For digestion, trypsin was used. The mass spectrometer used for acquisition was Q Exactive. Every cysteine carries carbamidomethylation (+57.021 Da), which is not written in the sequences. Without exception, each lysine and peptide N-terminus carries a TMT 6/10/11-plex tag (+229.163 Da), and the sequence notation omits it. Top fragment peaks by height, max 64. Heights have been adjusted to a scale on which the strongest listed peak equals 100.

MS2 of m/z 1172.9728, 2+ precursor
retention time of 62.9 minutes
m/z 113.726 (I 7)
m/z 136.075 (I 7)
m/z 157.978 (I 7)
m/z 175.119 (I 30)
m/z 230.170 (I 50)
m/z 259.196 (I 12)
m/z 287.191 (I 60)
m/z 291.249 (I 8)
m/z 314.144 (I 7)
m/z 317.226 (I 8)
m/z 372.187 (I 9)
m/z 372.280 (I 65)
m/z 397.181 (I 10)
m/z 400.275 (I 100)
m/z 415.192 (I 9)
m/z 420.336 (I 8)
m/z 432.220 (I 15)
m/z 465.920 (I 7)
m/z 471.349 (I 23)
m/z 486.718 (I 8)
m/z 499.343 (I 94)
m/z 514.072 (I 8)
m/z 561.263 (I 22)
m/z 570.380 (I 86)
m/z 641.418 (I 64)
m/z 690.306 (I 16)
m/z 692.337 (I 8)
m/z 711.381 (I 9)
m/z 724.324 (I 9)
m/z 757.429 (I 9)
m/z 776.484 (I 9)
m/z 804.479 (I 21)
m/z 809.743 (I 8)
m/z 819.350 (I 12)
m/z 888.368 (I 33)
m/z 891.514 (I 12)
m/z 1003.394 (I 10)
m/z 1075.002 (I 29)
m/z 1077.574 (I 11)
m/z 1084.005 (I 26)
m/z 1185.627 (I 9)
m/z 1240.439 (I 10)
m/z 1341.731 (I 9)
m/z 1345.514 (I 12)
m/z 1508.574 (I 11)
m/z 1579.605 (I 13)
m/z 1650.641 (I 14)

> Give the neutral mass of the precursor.
2343.931 Da [(m/z − 1.00728) × 2].

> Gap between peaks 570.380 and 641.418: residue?
For a gap of 71.038, the match is alanine (A), with residue mass 71.037.

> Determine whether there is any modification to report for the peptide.
Yes: phosphorylation on S10 and phosphorylation on S12.

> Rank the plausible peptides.
  GLVAAYSGES[Phospho]DS[Phospho]EEEQER (0.99)

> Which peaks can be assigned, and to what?
imm(Y) = 136.075, y1 = 175.119, tag ion = 230.170, a1 = 259.196, b1 = 287.191, a2 = 372.280, b2 = 400.275, y3-NH3 = 415.192, y3 = 432.220, a3 = 471.349, b3 = 499.343, y4 = 561.263, b4 = 570.380, b5 = 641.418, y5 = 690.306, a6 = 776.484, b6 = 804.479, y6 = 819.350, y7-H3PO4 = 888.368, b7 = 891.514, y8-H3PO4 = 1003.394, b9 = 1077.574

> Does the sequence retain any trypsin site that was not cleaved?
It has none.

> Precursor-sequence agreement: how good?
Theoretical m/z 1172.9747; mass error -1.6 ppm.